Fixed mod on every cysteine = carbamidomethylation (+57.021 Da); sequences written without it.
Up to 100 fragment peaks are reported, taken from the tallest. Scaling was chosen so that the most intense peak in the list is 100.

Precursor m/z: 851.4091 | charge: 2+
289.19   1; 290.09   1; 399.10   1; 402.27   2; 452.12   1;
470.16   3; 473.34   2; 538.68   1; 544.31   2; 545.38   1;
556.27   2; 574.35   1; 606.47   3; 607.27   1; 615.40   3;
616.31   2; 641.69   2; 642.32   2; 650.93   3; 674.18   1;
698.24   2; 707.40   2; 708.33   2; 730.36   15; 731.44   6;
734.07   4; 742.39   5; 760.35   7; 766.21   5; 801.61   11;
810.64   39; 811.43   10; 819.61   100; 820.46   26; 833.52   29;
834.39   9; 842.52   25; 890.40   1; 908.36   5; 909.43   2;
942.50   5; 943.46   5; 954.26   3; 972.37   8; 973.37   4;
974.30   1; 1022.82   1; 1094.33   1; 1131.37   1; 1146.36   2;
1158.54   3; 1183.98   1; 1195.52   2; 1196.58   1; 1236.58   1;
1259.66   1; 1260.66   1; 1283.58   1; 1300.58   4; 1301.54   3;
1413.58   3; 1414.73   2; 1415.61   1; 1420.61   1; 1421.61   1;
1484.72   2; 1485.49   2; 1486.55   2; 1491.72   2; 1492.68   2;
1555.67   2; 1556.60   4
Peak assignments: 289.19 y3, 402.27 y4, 473.34 y5, 544.31 y6, 730.36 y8, 942.50 y10, 556.27 b4, 760.35 b6, 972.37 b8, 1158.54 b10, 615.40 b11++, 1300.58 b12, 650.93 b12++, 1413.58 b13, 707.40 b13++, 1484.72 b14, 1555.67 b15, 742.39 b6-H2O, 954.26 b8-H2O, 842.52 precursor-H2O++, 545.38 y6 M+1, 731.44 y8 M+1, 973.37 b8 M+1, 1301.54 b12 M+1, 1414.73 b13 M+1
Matches:
1. [+42.0106]-ERDLGM[+15.9949]PDGEAALAAK, probability 0.80
Neutral mass: 1700.804 Da

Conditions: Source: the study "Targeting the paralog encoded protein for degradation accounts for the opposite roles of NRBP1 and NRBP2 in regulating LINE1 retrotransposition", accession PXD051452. The sample was obtained from Homo sapiens. Experimental condition: strain: MCF-7; material: cells; extract: immunoprecipitate, in-gel trypsin digest. Protein cleavage by trypsin. MS2 resolution: low (0.5 m/z tolerance).